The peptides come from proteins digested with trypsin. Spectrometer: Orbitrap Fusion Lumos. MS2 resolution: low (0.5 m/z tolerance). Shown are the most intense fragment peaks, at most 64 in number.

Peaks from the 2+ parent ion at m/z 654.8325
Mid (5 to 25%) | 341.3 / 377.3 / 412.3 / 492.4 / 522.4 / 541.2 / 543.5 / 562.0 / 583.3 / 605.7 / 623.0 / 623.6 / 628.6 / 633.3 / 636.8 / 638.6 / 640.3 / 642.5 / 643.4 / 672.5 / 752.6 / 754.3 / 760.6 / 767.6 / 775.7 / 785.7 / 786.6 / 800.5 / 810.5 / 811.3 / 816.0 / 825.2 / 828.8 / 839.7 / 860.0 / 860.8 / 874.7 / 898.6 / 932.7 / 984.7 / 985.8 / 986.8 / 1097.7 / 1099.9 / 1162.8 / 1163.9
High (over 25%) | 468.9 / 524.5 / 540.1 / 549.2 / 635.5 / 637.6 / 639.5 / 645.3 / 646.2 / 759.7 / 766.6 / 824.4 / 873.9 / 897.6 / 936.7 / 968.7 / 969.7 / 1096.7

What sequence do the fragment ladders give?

The precursor sits at m/z 654.8325 with charge 2+, so the neutral mass is 1307.650 Da.

In the y series, reading runs from the C-terminus and begins at water plus a proton (19.018):
y? 377.3: +358.3 = an unresolved gap
y? 524.5: +147.2 = possibly F, or M(+15.99)
y? 637.6: +113.1 = L/I
y? 766.6: +129.0 = E
y? 897.6: +131.0 = M
y? 968.7: +71.1 = A
y? 1096.7: +128.0 = K/Q
Step from the last y ion to MH+: 212.0 = tentatively D + P, or L/I + V, order unknown

b series, N-terminal residue first, counted from a proton (1.007):
b? 341.3: +340.3 = an unresolved gap
b? 412.3: +71.0 = A
b? 543.5: +131.2 = M
b? 672.5: +129.0 = E
b? 785.7: +113.2 = L/I
b? 932.7: +147.0 = possibly F, or M(+15.99)
b? 1162.8: +230.1 = tentatively D + D, or E + T, or M + V, order unknown
Subtract the last b ion from the whole peptide (MH+, less water): 127.8 = K/Q

So far the sequence reads <212.0>(K/Q)AMEL<147.0><230.1>(K/Q), with masses in place of the unread parts. Any L could be I.

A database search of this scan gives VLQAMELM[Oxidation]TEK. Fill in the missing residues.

212.0 Da is VL, whose residues add up to 212.152.
147.0 Da is M[Oxidation], whose residues add up to 147.035.
230.1 Da is TE, whose residues add up to 230.090.
Calculated mass 1307.647 Da; observed 1307.650 Da.

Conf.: 99%
Peak identities: 341.3 = b3, 377.3 = y3, 412.3 = b4, 524.5 = y4, 543.5 = b5, 549.2 = y9^2, 605.7 = y10^2, 637.6 = y5, 638.6 = y5 M+1, 646.2 = prec-H2O^2, 672.5 = b6, 766.6 = y6, 785.7 = b7, 786.6 = b7 M+1, 897.6 = y7, 898.6 = y7 M+1, 932.7 = b8, 968.7 = y8, 969.7 = y8 M+1, 1096.7 = y9, 1097.7 = y9 M+1, 1162.8 = b10, 1163.9 = b10 M+1